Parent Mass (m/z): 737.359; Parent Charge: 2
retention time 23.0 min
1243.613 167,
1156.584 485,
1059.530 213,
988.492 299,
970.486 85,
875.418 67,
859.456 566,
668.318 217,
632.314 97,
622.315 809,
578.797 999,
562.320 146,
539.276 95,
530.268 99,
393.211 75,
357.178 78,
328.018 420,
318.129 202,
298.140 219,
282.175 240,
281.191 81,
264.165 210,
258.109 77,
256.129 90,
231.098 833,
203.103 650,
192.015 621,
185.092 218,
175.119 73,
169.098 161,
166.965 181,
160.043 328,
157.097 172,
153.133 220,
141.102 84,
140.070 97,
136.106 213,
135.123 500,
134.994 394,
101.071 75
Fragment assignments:
101.071 imm. Q
135.123 y1-H2O
136.106 y1-NH3
141.102 int PA-CO
153.133 y1
157.097 int SP-CO
169.098 int PA
185.092 int SP
203.103 a2
231.098 b2
256.129 int SPA
258.109 int EQ
264.165 y2-H2O
282.175 y2
298.140 int PAE
318.129 b3
393.211 y3-H2O
530.268 y9^2
539.276 y4
578.797 y10^2
622.315 y11^2
668.318 y5
859.456 y7
970.486 y8-H2O
988.492 y8
1059.530 y9
1156.584 y10
1243.613 y11
Top hit: TESPAEGK(+6)EQEEK(+6)
How sure: confident, 99%
Other candidates: n/a
Modified residues: a heavy SILAC label on K8 and a heavy SILAC label on K13 | Formula: C47[13C]12H96N16O27 | Calculated mass: 1472.7033 Da | Cleavages seen: 9 of 12 | Measured neutral mass: 1472.703 Da

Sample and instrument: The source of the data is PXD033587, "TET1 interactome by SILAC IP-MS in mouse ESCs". The sample material stems from Mus musculus. Sample conditions: material: embryonic stem cells; silac mix: Tet1 FLAG IP (light) vs empty vector IP (heavy). Proteolytic enzyme: trypsin. The instrument was LTQ Orbitrap Velos, and the fragmentation method was HCD.